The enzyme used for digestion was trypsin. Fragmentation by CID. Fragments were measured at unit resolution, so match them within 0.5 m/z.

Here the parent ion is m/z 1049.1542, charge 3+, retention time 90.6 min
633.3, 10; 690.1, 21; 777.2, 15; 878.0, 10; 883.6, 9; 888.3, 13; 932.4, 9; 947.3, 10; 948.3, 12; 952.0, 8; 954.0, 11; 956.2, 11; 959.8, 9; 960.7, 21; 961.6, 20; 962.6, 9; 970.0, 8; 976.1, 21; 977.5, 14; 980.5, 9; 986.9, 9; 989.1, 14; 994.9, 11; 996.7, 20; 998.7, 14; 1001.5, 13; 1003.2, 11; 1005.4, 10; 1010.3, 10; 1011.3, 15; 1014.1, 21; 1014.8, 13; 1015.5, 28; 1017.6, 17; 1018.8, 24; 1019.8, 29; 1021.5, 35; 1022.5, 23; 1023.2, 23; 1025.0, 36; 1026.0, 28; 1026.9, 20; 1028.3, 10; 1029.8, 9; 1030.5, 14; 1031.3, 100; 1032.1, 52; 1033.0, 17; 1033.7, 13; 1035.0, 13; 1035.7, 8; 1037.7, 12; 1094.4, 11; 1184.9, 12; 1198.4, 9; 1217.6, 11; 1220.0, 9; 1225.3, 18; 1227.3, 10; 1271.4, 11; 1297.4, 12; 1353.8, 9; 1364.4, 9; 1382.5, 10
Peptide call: QMVTTFGMSEIGPWSLMDASAQSGDVIMR (confidence 90%)
Molecular formula: C134H213N35O44S4
Calculated mass: 3144.4388 Da
Precursor mass error: +0.6 ppm
Share of listed intensity explained: 16%
Order taken from the database: Q1-E10, P13-S20, A21-Q22, D25-R29
Assigned peaks:
633.3, 10 y5; 690.1, 21 y6; 777.2, 15 y7; 878.0, 10 unassigned; 883.6, 9 b16++ or y16++; 888.3, 13 y8-NH3; 932.4, 9 y17++; 947.3, 10 unassigned; 948.3, 12 unassigned; 952.0, 8 unassigned; 954.0, 11 unassigned; 956.2, 11 unassigned; 959.8, 9 unassigned; 960.7, 21 y18++; 961.6, 20 unassigned; 962.6, 9 unassigned; 970.0, 8 unassigned; 976.1, 21 y9; 977.5, 14 unassigned; 980.5, 9 unassigned; 986.9, 9 unassigned; 989.1, 14 unassigned; 994.9, 11 unassigned; 996.7, 20 unassigned; 998.7, 14 unassigned; 1001.5, 13 unassigned; 1003.2, 11 unassigned; 1005.4, 10 unassigned; 1010.3, 10 unassigned; 1011.3, 15 unassigned; 1014.1, 21 unassigned; 1014.8, 13 unassigned; 1015.5, 28 unassigned; 1017.6, 17 y19++; 1018.8, 24 unassigned; 1019.8, 29 unassigned; 1021.5, 35 unassigned; 1022.5, 23 unassigned; 1023.2, 23 unassigned; 1025.0, 36 unassigned; 1026.0, 28 unassigned; 1026.9, 20 unassigned; 1028.3, 10 unassigned; 1029.8, 9 unassigned; 1030.5, 14 unassigned; 1031.3, 100 unassigned; 1032.1, 52 unassigned; 1033.0, 17 unassigned; 1033.7, 13 unassigned; 1035.0, 13 unassigned; 1035.7, 8 unassigned; 1037.7, 12 unassigned; 1094.4, 11 unassigned; 1184.9, 12 b22++; 1198.4, 9 unassigned; 1217.6, 11 unassigned; 1220.0, 9 unassigned; 1225.3, 18 b11; 1227.3, 10 unassigned; 1271.4, 11 unassigned; 1297.4, 12 unassigned; 1353.8, 9 unassigned; 1364.4, 9 unassigned; 1382.5, 10 unassigned